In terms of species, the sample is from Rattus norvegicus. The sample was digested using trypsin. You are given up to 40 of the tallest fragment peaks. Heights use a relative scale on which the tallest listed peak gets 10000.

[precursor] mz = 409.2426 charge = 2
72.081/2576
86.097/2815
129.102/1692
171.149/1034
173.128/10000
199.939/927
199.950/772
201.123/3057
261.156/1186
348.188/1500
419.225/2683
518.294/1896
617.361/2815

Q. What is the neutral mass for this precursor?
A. 816.471 Da, where the mass equals 2 times (m/z − 1.00728).

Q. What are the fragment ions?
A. y2 at 261.156; y3 at 348.188; y4 at 419.225; y5 at 518.294; y6 at 617.361; b2 at 201.123; y1-H2O at 129.102; a2 at 173.128; imm(V) at 72.081; imm(L/I) at 86.097

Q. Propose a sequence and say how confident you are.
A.
- SIVVASNK: 99%

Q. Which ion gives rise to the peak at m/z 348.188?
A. Ion y3 is the peak at m/z 348.188: the last 3 residues (SNK), charge 1+.

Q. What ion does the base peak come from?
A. The identity of the m/z 173.128 peak is a2: the first 2 residues (SI), charge 1+, minus CO.

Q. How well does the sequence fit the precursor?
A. That is an error of +0.2 ppm, since the calculated m/z is 409.2425.